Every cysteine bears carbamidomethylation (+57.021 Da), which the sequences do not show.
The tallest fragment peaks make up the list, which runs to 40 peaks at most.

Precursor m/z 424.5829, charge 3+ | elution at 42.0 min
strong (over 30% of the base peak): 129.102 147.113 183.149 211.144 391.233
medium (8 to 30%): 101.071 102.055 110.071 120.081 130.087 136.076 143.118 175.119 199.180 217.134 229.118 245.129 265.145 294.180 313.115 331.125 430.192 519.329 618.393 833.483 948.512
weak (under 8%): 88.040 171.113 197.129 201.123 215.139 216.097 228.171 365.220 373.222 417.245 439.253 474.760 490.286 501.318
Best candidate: PIIN(+0.98)SQVKPFK
Assignment confidence: 99%
Theoretical neutral mass: 1270.7285 Da | Matched intensity: 79% | Bonds covered: 8 of 10 | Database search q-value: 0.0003 | Observed mass: 1270.727 Da
Interpreted peaks:
  183.149 a2
  129.102 y1-H2O
  391.233 y3
  147.113 y1
  211.144 b2
  948.512 y8
  130.087 y1-NH3
  120.081 F immonium
  331.125 internal N(+0.98)SQ
  430.192 internal N(+0.98)SQV
  217.134 internal PF-CO
  313.115 internal N(+0.98)SQ-H2O
  519.329 y4
  101.071 Q immonium
  245.129 internal PF
  294.180 y2
  229.118 internal IN(+0.98)
  618.393 y5
  833.483 y7
  216.097 internal SQ
  228.171 internal VK
  474.760 y8(2+)
  201.123 internal IN(+0.98)-CO
  373.222 y3-H2O
  439.253 b4
  417.245 y7(2+)
  501.318 y4-H2O
  365.220 y6-NH3(2+)

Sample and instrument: The digesting enzyme was trypsin. MS instrument: Q Exactive | fragmentation: HCD.